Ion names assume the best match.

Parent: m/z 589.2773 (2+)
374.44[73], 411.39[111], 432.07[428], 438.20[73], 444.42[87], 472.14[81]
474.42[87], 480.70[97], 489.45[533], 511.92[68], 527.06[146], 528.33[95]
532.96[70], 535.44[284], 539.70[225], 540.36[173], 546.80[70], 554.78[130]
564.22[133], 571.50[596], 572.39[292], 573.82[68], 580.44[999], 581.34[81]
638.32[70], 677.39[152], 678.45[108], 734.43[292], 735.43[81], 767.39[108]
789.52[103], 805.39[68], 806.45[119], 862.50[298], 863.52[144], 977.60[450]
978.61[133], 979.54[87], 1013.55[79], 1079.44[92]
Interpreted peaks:
- y3 +YTK, 411.39
- y4 +E, 540.36
- y5 +H, 677.39
- y6 +G, 734.43
- y7 +A, 805.39
- y8 +G, 862.50
- y8^2, 432.07
- y9 +D, 977.60
- y9^2, 489.45
- b5, 444.42
- b7 +GH, 638.32
- b8 +E, 767.39
- b10-H2O, 1013.55
- prec-H2O^2, 580.44
- y6 M+1, 735.43
- y8 M+1, 863.52
- y9 M+1, 978.61
Leading candidate: VTDGAGHEYTK (99%)
Modifications: none
Monoisotopic mass: 1176.5411 Da
Error: -0.9 ppm
Bonds covered: 7 of 10
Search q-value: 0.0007
Observed mass: 1176.540 Da
Order taken from the database: V1-T2, Y9-K11

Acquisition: Species in the dataset: Bathymodiolus thermophilus and Bathymodiolus azoricus. Experimental condition: material: gill tissue. The proteins were cleaved with trypsin. Low-resolution MS/MS; allow 0.5 m/z on fragment masses.